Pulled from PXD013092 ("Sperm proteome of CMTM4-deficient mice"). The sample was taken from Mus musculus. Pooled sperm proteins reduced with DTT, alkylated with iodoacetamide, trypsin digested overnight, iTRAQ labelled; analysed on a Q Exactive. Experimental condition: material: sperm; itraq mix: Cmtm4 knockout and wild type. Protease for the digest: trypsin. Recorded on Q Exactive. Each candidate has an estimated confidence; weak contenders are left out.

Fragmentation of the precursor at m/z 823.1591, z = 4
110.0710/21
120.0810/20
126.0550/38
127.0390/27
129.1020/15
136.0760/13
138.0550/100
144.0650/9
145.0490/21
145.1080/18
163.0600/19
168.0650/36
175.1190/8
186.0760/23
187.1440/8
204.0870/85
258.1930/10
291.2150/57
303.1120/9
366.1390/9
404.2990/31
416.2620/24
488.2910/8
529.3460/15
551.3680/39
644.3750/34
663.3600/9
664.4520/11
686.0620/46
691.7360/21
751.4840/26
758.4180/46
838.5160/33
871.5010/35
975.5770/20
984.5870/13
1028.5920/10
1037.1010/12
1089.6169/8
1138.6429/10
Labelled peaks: {"110.0710": "immonium H", "120.0810": "immonium F", "138.0550": "HexNAc fragment oxonium", "144.0650": "HexNAc fragment oxonium", "145.1080": "intact tag", "168.0650": "HexNAc-2H2O oxonium", "186.0760": "HexNAc-H2O oxonium", "204.0870": "HexNAc oxonium", "258.1930": "b1", "291.2150": "y1", "366.1390": "HexHexNAc oxonium", "404.2990": "y2", "416.2620": "b3", "488.2910": "y7^2", "529.3460": "b4", "551.3680": "y3", "644.3750": "b5", "664.4520": "y4", "691.7360": "Y0^3", "751.4840": "y5", "758.4180": "b6", "838.5160": "y6", "871.5010": "b7", "975.5770": "y7", "984.5870": "b8", "1037.1010": "Y0^2", "1089.6169": "y8", "1138.6429": "Y1^2"}
Potential peptides:
- [+144.1021]-LSALDNLLN[+1216.4229]HSSIFLK[+144.1021] (prob. 90%)
PTMs: an iTRAQ 4-plex tag on the N-terminus, an N-glycan of composition HexNAc2Hex5 on N9 and an iTRAQ 4-plex tag on K16 | Chemical formula: C135[13C]6H233N25[15N]2O61 | Mass error: -0.9 ppm | Protein: Hypoxia up-regulated protein 1 (Hyou1, Q9JKR6) | Order not fixed by the main ion series: S2-A3